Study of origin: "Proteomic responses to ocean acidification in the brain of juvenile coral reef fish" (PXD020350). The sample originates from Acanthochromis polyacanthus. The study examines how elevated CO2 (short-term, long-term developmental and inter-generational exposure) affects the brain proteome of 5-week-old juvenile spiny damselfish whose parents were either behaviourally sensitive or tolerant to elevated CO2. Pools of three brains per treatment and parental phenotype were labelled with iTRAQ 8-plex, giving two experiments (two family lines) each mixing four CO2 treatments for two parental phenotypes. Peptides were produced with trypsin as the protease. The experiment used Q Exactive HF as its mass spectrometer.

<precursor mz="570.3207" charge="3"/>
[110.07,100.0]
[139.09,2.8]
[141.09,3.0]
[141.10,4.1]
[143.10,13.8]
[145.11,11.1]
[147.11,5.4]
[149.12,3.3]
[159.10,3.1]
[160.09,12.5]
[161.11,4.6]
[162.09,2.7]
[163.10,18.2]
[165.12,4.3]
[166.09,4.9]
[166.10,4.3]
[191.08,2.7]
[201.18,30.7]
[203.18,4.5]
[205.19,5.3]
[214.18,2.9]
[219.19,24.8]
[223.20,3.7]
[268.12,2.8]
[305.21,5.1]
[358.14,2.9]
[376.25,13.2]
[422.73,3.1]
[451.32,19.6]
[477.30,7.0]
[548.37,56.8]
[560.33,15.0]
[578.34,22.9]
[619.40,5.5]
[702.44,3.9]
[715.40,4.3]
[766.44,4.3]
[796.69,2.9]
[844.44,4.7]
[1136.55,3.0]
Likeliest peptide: [iTRAQ8plex]-ATTHEVM[Oxidation]APK[iTRAQ8plex]
Posterior probability: 98%
Formula: C60[13C]14H125N19[15N]2O22S
Calculated mass: 1707.9439 Da
Cleavages seen: 9 of 9
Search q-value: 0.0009
Taxon: Acanthochromis polyacanthus
Precursor neutral mass: 1707.940 Da
Stretches of unproven order: none
Labelled peaks:
immonium H 110.07
y2 548.37
b3 578.34
y1 451.32
b3-18 560.33
b1 376.25
b2 477.30
y3 619.40
tag ion 305.21
b5 844.44
y4 766.44
b4 715.40
y4-64 702.44
b5^2 422.73